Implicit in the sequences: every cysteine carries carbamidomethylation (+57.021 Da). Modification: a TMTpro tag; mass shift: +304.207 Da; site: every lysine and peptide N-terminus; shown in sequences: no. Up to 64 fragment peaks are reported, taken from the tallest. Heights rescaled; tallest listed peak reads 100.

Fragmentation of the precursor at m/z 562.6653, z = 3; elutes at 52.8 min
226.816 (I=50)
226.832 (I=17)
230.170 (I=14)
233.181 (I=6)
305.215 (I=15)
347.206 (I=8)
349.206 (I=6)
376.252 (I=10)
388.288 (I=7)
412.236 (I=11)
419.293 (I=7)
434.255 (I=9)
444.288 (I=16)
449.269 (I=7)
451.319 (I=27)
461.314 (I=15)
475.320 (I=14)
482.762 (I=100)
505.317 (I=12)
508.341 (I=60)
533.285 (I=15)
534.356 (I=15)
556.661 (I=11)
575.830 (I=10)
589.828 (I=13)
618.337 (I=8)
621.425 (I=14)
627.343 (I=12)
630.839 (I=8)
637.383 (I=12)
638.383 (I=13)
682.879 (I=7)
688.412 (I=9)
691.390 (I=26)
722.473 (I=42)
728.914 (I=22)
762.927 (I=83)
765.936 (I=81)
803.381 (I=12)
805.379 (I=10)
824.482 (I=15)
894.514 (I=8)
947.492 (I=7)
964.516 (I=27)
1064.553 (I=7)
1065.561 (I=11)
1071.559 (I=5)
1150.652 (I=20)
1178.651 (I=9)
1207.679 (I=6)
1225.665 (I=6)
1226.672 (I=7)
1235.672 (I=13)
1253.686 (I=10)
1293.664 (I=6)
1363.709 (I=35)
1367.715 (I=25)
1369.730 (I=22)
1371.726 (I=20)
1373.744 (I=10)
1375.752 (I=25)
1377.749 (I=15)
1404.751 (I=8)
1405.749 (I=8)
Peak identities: {"451.319": "y1", "508.341": "y2", "621.425": "y3", "722.473": "y4", "894.514": "y6", "1225.665": "y9", "461.314": "b1", "964.516": "b6", "482.762": "b6^2", "1065.561": "b7", "533.285": "b7^2", "1178.651": "b8", "589.828": "b8^2", "1235.672": "b9", "618.337": "b9^2", "688.412": "b3-NH3", "947.492": "b6-NH3", "1150.652": "a8", "1207.679": "a9", "556.661": "p-H2O^3", "305.215": "intact tag", "1226.672": "y9 iso1"}
Likeliest peptide: RPFSGDTLGK (0.99)
Modifications: only the fixed ones; Elemental formula: C63[13C]14H126N16[15N]4O21; Precursor mass error: -1.0 ppm; Share of listed intensity explained: 38%; Source protein: UgpQ protein (ugpQ, Q6MJG0); Residues: 32-41; Species: Bdellovibrio bacteriovorus; Precursor neutral mass: 1684.974 Da

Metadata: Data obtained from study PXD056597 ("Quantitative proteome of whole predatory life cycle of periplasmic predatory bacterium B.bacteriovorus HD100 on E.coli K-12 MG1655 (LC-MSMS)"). Sample species: Bdellovibrio bacteriovorus HD100. Conditions of this sample: strain: HD100 and K-12 MG1655; material: cell pellet; genotype: wild type; medium: Ca/HEPES buffer. Digestion: trypsin. Mass spectrometer: Orbitrap Fusion Lumos.